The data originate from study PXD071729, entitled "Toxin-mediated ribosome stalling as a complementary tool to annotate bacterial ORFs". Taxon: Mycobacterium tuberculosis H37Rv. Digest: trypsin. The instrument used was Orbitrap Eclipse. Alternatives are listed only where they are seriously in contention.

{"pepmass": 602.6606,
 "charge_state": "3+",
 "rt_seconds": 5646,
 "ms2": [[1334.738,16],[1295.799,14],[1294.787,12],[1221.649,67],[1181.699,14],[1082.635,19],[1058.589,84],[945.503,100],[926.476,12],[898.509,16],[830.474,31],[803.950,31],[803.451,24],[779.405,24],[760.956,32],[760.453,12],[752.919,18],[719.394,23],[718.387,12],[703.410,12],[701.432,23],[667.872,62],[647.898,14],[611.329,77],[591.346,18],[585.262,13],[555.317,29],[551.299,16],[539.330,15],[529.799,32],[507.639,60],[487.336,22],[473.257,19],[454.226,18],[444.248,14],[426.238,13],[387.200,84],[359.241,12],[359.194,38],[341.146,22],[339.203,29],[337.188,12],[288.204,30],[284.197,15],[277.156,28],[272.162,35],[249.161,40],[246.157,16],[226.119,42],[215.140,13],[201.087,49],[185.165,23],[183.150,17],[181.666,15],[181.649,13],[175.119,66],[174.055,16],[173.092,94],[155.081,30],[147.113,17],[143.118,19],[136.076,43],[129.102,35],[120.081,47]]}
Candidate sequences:
1. AETGIIYIDEVDKIAR (secure)
Modifications: none; Error: +1.6 ppm; Matched intensity: 54%; Bond coverage: 12 of 15; Protein match: ATP-dependent Clp protease ATP-binding subunit ClpX (clpX, P9WPB9); Neutral mass: 1804.960 Da
Peak identities: 136.076 immonium Y, 173.092 a(2), 175.119 y(1), 201.087 b(2), 246.157 y(2), 249.161 int IY-CO, 272.162 int TGI, 277.156 int IY, 284.197 int GII, 341.146 b(4)-H2O, 359.241 y(3), 454.226 b(5)-H2O, 473.257 y(8)++, 487.336 y(4), 529.799 y(9)++, 611.329 y(10)++, 667.872 y(11)++, 701.432 y(6), 752.919 y(13)++, 803.451 y(14)++, 803.950 y(14)++ M+1, 830.474 y(7), 945.503 y(8), 1058.589 y(9), 1221.649 y(10), 1334.738 y(11)